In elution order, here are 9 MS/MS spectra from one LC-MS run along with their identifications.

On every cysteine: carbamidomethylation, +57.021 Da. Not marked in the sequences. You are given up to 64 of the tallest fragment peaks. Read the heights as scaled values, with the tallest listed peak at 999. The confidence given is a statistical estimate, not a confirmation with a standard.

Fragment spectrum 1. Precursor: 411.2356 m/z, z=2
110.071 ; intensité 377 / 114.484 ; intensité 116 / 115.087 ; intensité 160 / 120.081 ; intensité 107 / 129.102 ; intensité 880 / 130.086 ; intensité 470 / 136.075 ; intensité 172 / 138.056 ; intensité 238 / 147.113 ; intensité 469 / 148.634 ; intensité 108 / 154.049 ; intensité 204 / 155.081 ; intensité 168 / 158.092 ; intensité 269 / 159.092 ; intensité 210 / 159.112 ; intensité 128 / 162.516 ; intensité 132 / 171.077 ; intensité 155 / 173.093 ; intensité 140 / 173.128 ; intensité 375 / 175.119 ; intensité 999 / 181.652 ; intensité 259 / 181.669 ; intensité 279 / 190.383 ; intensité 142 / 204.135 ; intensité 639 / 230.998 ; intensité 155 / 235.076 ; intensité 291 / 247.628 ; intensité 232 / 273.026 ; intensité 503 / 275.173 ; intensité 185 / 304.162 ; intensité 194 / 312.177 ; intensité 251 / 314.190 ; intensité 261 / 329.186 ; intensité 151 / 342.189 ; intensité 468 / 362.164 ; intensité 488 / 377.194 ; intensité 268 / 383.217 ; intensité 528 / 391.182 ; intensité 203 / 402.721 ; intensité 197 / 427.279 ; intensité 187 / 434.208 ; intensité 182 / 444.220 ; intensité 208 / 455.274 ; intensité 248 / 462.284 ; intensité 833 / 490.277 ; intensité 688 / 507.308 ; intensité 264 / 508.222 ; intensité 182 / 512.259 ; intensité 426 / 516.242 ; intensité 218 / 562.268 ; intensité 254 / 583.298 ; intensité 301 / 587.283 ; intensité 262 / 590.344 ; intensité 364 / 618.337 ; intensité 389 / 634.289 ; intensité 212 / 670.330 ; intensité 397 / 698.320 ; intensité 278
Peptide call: RYGIQGK
Confidence in the match: high
Alternative assignments: none
Theoretical neutral mass: 820.4555 Da
Error: +1.4 ppm
Explained intensity: 31%
Cleavages seen: 4 of 6
Organism: Mycobacterium tuberculosis
Annotated peaks:
  129.10 y_1-H2O
  462.28 a_4
  490.28 b_4
  204.14 y_2
  130.09 y_1-NH3
  147.11 y_1
  618.34 b_5
  590.34 a_5
  377.19 b_3
  402.72 prec-NH3++
  136.08 Imm-Y
Probable second peptide in the scan: SM(ox)LSQSAEAHR/3 at m/z 411.53, with y_1 175.12, b_2 235.08, y_2 312.18, y_3 383.22, y_4 512.26, y_5 583.30, y_6 670.33

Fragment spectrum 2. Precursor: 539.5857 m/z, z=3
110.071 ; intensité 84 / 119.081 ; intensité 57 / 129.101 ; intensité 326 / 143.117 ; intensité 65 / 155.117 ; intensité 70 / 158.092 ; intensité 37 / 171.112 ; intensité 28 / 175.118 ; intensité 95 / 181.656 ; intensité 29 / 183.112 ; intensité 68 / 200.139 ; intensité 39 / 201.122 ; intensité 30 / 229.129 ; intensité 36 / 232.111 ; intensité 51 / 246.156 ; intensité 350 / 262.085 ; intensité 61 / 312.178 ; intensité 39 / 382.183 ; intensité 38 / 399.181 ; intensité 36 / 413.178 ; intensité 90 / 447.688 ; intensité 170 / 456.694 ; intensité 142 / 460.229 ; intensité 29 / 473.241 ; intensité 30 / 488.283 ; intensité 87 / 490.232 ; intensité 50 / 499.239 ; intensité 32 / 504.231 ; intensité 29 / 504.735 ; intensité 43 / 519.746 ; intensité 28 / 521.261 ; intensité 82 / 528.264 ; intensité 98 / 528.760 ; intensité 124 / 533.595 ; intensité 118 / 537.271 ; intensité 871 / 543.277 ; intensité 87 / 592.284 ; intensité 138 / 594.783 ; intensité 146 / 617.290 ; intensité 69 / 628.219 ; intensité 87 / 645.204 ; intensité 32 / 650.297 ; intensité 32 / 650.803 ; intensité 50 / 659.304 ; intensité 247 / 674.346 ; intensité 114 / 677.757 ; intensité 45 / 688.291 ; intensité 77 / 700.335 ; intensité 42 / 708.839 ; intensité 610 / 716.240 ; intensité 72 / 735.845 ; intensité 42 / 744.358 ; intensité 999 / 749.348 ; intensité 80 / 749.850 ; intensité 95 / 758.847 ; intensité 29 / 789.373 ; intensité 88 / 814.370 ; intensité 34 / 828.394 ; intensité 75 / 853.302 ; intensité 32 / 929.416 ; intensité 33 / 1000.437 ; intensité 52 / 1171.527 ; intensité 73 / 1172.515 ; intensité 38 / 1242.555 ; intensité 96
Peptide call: ERGESEHSIPAGPHN
Confidence in the match: high
Alternative assignments: none
Theoretical neutral mass: 1615.7339 Da
Error: +0.8 ppm
Explained intensity: 25%
Cleavages seen: 5 of 14
Organism: Mycobacterium tuberculosis
Annotated peaks:
  744.36 y_14++
  447.69 b_8-H2O++
  456.69 b_8++
  592.28 y_6
  413.18 b_7++
  110.07 Imm-H
  688.29 b_6
  735.85 y_14-NH3++
  460.23 int(PAGPH)
  504.23 b_9-H2O++

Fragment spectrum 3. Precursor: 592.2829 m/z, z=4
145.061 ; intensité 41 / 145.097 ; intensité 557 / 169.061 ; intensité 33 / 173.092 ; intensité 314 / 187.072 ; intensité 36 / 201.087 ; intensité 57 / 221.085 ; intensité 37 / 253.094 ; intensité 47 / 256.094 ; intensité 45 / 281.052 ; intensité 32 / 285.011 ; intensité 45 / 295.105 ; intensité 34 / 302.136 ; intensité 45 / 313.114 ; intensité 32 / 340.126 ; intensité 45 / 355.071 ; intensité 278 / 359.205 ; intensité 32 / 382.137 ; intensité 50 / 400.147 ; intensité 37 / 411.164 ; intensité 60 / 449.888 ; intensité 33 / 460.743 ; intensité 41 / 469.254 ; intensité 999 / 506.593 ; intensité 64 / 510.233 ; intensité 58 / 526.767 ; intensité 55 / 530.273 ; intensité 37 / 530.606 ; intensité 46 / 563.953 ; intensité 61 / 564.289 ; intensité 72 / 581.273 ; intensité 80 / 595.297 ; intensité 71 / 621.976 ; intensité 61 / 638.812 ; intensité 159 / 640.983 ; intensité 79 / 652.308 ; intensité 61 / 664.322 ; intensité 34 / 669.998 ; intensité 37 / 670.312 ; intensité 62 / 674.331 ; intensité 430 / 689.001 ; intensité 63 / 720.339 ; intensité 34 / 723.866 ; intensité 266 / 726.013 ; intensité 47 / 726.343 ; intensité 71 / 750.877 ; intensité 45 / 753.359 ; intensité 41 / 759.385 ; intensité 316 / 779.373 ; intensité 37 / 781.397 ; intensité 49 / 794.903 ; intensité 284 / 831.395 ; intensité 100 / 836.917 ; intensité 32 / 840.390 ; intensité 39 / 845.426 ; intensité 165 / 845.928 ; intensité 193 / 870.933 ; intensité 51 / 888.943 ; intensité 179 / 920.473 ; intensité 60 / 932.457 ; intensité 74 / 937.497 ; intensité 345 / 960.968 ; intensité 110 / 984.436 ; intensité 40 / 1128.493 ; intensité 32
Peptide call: TAEGSGSSTAAVASHDPSHTRPSR
Confidence in the match: very high
Alternative assignments: none
Theoretical neutral mass: 2365.1007 Da
Error: +0.8 ppm
Explained intensity: 80%
Cleavages seen: 16 of 23
Organism: Mycobacterium tuberculosis
Annotated peaks:
  469.25 y_8++
  145.10 a_2
  674.33 y_12++
  937.50 y_8
  759.39 y_14++
  173.09 b_2
  794.90 y_15++
  723.87 y_13++
  845.93 y_16++ 13C
  888.94 y_17++
  845.43 y_16++
  638.81 y_11++
  960.97 y_19++
  640.98 y_19+++
  932.46 y_18++
  564.29 y_16+++ 13C
  595.30 y_10++
  506.59 y_14+++
  689.00 y_21+++
  621.98 y_18+++
  563.95 y_16+++
  411.16 int(ASHD)
  920.47 y_8-NH3
  201.09 int(AE)
  526.77 y_9++
  253.09 int(HD)
  530.61 y_15+++ 13C
  750.88 y_14-NH3++
  340.13 int(SHD)
  302.14 b_3
  145.06 int(GS)
  460.74 y_8-NH3++
  530.27 y_15+++
  670.00 y_20+++
  187.07 int(EG)
  169.06 int(EG-H2O)
  449.89 y_12+++
  359.21 y_3
  836.92 y_16-NH3++

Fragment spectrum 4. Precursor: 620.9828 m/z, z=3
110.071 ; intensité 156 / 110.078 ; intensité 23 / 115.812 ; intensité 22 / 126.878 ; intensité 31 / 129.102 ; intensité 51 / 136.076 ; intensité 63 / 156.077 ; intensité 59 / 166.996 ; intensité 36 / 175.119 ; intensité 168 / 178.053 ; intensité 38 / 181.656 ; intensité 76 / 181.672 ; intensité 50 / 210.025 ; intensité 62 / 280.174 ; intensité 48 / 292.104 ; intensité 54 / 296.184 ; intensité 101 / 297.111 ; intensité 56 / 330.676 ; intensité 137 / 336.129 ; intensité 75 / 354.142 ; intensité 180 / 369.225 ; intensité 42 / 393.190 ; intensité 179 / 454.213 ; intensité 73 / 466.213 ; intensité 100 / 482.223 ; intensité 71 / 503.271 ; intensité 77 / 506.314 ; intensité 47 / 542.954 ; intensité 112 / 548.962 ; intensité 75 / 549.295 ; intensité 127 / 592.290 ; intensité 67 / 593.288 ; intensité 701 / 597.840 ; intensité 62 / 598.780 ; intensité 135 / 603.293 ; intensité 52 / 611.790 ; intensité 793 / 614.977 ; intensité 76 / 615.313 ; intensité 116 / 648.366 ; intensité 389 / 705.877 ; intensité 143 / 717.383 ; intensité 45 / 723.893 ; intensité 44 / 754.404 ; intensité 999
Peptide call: TDHPDTGNGIGLTGRPPR
Confidence in the match: high
Alternative assignments: none
Theoretical neutral mass: 1859.9238 Da
Error: +1.5 ppm
Explained intensity: 45%
Cleavages seen: 7 of 17
Organism: Mycobacterium tuberculosis
Annotated peaks:
  754.40 y_15++
  648.37 y_13++
  354.14 b_3
  175.12 y_1
  110.07 Imm-H
  705.88 y_14++
  549.30 y_16+++ 13C
  615.31 prec-NH3+++
  503.27 y_15+++
  614.98 prec-H2O+++
  548.96 y_16+++
  336.13 b_3-H2O
  597.84 y_12++
  369.23 y_3

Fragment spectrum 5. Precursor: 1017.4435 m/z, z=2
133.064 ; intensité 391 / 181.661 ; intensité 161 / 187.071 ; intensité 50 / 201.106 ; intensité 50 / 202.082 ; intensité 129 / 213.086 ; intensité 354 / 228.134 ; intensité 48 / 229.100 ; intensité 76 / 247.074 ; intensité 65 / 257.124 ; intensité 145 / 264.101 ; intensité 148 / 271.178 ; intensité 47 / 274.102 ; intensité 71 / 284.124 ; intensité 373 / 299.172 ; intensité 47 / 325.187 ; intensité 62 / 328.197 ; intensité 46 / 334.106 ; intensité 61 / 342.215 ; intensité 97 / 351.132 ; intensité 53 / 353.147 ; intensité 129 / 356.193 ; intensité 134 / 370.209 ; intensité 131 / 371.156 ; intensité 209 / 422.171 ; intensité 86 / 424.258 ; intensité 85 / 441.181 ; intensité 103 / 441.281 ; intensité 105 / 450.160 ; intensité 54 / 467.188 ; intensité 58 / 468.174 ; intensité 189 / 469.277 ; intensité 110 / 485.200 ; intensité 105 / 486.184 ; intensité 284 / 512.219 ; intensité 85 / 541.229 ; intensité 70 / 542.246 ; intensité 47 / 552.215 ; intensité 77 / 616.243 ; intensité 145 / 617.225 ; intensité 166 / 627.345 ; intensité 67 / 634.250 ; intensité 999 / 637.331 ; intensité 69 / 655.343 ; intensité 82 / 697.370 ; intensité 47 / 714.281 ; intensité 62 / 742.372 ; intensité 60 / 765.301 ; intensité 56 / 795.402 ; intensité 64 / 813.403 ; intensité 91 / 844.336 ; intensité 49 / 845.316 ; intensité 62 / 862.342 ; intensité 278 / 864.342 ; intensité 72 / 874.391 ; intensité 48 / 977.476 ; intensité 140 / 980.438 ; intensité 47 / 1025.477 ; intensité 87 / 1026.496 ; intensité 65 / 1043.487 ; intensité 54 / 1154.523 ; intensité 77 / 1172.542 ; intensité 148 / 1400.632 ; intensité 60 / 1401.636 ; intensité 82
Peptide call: LGGAAVGESATEEPMPDASNM
Confidence in the match: very high
Alternative assignments: none
Theoretical neutral mass: 2032.8718 Da
Error: +0.3 ppm
Explained intensity: 70%
Cleavages seen: 13 of 20
Organism: Mycobacterium tuberculosis
Annotated peaks:
  634.25 y_6
  284.12 int(PDA)
  213.09 int(PD)
  862.34 y_8
  371.16 int(PDAS)
  617.23 y_6-NH3
  1172.54 b_13
  264.10 y_2
  257.12 int(GGAA)
  616.24 y_6-H2O
  370.21 b_5
  202.08 int(SN)
  469.28 b_6
  485.20 int(PDASN)
  441.28 a_6
  441.18 int(PMPD)
  342.22 a_5
  813.40 b_10
  1025.48 b_12-H2O
  422.17 y_4
  512.22 int(PMPDA)
  1401.64 b_15 13C
  655.34 b_8
  1154.52 b_13-H2O
  229.10 int(PM)
  274.10 int(GES)
  637.33 b_8-H2O
  627.35 a_8
  247.07 y_2-NH3
  795.40 b_10-H2O
  845.32 y_8-NH3
  334.11 y_3-NH3
  1400.63 b_15
  742.37 b_9
  1043.49 b_12
  351.13 y_3
  201.11 int(PM-CO)
  187.07 int(GE)
  844.34 y_8-H2O
  228.13 b_3
  299.17 b_4
  271.18 a_4

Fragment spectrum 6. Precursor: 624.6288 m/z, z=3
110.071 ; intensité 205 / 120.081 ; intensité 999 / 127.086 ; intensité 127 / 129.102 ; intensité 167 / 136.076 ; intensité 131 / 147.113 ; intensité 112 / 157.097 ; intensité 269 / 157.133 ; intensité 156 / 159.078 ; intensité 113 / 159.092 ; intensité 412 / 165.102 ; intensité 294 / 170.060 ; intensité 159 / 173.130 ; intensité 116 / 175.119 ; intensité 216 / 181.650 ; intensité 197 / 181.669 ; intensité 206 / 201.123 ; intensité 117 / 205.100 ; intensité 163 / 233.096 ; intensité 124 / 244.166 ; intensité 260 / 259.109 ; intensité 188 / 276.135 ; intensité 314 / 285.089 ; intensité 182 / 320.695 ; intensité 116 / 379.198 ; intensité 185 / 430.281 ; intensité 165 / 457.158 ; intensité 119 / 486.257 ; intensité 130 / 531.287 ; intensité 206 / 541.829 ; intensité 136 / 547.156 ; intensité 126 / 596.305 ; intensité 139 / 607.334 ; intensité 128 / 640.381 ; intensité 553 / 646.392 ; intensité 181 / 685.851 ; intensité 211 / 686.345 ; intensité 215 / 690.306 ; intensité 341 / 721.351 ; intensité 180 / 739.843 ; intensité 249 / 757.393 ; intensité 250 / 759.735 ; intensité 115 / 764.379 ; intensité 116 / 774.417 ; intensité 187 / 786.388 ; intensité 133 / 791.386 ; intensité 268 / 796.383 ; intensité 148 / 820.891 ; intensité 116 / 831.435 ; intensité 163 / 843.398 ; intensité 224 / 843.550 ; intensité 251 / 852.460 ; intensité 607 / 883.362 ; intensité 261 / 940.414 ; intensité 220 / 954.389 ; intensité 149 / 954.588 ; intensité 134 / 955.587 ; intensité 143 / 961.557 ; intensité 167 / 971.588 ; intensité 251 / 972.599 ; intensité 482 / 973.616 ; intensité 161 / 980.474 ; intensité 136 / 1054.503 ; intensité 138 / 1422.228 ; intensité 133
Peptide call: WDAEAFYHPDPLTPGR
Confidence in the match: high
Alternative assignments: none
Theoretical neutral mass: 1870.8638 Da
Error: +0.4 ppm
Explained intensity: 32%
Cleavages seen: 7 of 15
Organism: Mycobacterium tuberculosis
Annotated peaks:
  120.08 Imm-F
  852.46 y_8
  640.38 y_6
  159.09 Imm-W
  165.10 y_3++
  883.36 b_7
  843.40 y_15++
  175.12 y_1
  685.85 y_12++
  110.07 Imm-H
  136.08 Imm-Y
  486.26 y_9-H2O++
  320.70 y_6++

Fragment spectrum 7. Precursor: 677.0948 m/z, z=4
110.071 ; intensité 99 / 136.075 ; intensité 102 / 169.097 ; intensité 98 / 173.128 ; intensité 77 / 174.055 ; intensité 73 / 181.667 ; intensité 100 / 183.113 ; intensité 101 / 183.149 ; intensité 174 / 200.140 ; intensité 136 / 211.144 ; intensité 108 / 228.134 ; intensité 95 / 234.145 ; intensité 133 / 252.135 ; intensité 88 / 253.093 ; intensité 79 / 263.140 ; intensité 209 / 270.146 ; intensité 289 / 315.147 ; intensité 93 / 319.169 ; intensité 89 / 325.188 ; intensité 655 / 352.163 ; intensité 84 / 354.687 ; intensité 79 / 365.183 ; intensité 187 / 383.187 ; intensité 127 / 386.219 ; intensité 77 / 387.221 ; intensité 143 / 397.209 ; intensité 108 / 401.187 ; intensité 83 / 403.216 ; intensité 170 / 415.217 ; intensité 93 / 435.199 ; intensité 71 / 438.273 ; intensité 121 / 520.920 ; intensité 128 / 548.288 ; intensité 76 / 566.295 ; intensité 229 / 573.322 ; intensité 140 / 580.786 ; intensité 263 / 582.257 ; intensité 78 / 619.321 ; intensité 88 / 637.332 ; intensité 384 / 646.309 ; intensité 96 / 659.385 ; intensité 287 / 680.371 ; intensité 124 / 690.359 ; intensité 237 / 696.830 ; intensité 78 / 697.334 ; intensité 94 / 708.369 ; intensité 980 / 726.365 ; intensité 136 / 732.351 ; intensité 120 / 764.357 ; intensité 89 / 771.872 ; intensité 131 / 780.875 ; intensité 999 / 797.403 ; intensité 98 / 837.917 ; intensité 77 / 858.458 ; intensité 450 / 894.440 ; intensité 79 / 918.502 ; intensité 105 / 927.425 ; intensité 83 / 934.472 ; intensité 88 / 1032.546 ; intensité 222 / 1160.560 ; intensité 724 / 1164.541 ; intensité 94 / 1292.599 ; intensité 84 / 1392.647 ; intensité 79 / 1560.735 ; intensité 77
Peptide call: HDVTIAAPLNLPATMPEHASELYSK
Confidence in the match: very high
Alternative assignments: none
Theoretical neutral mass: 2704.3531 Da
Error: -1.1 ppm
Explained intensity: 77%
Cleavages seen: 18 of 24
Organism: Mycobacterium tuberculosis
Annotated peaks:
  780.88 y_14++
  708.37 b_7
  1160.56 y_10
  325.19 int(PLN)
  637.33 b_6
  270.15 int(PAT)
  580.79 y_10++
  690.36 y_19+++
  566.30 b_5
  1032.55 b_10
  183.15 int(PL-CO)
  403.22 b_8++
  573.32 b_11++
  726.37 y_6
  200.14 int(LN-CO)
  234.15 y_2
  771.87 y_14-H2O++
  520.92 y_14+++
  680.37 a_7
  438.27 int(PLNL)
  732.35 y_13++
  211.14 int(PL)
  397.21 y_3
  918.50 b_9
  136.08 Imm-Y
  110.07 Imm-H
  169.10 int(AP)
  797.40 y_7
  646.31 y_11++
  228.13 int(LN)
  697.33 y_12++ 13C
  319.17 b_6++
  252.14 int(PAT-H2O)
  619.32 b_6-H2O
  934.47 y_8
  352.16 b_3
  401.19 int(PATM)
  253.09 b_2
  354.69 b_7++
  1392.65 y_12
  894.44 y_16++
  696.83 y_12++
  1560.74 y_14
  548.29 b_5-H2O
  435.20 b_4-H2O

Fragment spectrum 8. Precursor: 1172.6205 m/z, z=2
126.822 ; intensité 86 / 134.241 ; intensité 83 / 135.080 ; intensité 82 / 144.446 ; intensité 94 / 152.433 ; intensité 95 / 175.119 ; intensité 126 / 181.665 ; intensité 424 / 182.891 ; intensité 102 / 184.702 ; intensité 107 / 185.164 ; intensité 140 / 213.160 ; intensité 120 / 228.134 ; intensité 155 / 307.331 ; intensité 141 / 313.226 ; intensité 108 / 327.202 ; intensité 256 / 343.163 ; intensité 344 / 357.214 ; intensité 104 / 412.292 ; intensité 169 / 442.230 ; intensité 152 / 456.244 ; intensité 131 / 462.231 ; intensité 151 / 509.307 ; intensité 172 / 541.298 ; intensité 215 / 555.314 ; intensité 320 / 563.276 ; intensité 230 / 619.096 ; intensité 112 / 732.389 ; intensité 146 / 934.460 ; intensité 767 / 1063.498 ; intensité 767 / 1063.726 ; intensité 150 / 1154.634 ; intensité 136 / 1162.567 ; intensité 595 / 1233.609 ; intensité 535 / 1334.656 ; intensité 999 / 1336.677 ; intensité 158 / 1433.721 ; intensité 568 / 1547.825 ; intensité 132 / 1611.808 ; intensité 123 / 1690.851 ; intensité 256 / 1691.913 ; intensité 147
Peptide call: VLGGIDVGSLVTAVEGGSAVTTGER
Confidence in the match: very high
Alternative assignments: none
Theoretical neutral mass: 2343.2282 Da
Error: -0.7 ppm
Explained intensity: 66%
Cleavages seen: 13 of 24
Organism: Mycobacterium tuberculosis
Annotated peaks:
  1334.66 y_14
  1063.50 y_11
  934.46 y_10
  1162.57 y_12
  1433.72 y_15
  1233.61 y_13
  343.16 int(GGID)
  555.31 b_6
  1690.85 y_18
  327.20 b_4
  563.28 y_5
  228.13 int(LGG)
  462.23 y_4
  185.16 a_2
  175.12 y_1
  213.16 b_2
  357.21 int(VGSL)

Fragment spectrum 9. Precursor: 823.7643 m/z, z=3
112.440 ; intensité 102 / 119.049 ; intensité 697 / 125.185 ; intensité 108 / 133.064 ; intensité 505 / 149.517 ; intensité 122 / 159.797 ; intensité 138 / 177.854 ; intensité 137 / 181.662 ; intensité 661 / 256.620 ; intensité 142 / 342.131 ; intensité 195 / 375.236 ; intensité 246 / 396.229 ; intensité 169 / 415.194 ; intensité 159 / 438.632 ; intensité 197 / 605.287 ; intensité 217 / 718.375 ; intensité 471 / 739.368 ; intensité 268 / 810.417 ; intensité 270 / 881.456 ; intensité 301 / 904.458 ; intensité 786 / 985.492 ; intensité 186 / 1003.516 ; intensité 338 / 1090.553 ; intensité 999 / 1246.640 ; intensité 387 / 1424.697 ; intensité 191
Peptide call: TAQNPNLAALSAAGVSVWLDDLSR
Confidence in the match: high
Alternative assignments: none
Theoretical neutral mass: 2468.2660 Da
Error: +2.1 ppm
Explained intensity: 58%
Cleavages seen: 11 of 23
Organism: Mycobacterium tuberculosis
Annotated peaks:
  1090.55 y_9
  904.46 y_7
  718.38 y_6
  1246.64 y_11
  1003.52 y_8
  881.46 b_9
  810.42 b_8
  739.37 b_7
  375.24 y_3
  605.29 y_5
  985.49 y_8-H2O
  415.19 b_4

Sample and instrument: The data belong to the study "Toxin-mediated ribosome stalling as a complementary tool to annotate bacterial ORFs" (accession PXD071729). The sample material stems from Mycobacterium tuberculosis H37Rv. Protein cleavage by trypsin. The experiment used Orbitrap Eclipse as its mass spectrometer.